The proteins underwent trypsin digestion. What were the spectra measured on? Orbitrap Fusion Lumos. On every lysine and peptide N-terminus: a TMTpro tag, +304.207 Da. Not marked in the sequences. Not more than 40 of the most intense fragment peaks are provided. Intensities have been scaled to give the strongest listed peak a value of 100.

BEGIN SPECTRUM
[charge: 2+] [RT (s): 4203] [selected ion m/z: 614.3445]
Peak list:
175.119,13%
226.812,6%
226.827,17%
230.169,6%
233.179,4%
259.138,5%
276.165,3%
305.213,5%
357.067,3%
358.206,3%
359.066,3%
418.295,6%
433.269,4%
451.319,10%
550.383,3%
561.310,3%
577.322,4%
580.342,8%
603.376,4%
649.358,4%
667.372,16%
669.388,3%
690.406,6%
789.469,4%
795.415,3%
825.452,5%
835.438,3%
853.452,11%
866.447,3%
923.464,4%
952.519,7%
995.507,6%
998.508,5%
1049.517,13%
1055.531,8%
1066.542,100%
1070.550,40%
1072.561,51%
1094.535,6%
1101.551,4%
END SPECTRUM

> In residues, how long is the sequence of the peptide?
It has 8 residues.

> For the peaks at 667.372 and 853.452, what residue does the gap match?
Peak-to-peak difference 186.080; matches tryptophan (W), residue mass 186.079.

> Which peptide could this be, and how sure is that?
GAFSWVTR, 0.99

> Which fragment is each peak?
175.119	y1
276.165	y2
561.310	y4
795.415	y6
866.447	y7
433.269	b2
580.342	b3
667.372	b4
853.452	b5
952.519	b6
259.138	y2-17
358.206	y3-17
649.358	b4-18
835.438	b5-18
825.452	a5
305.213	cleaved tag

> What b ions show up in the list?
b2, b3, b4, b5 and b6.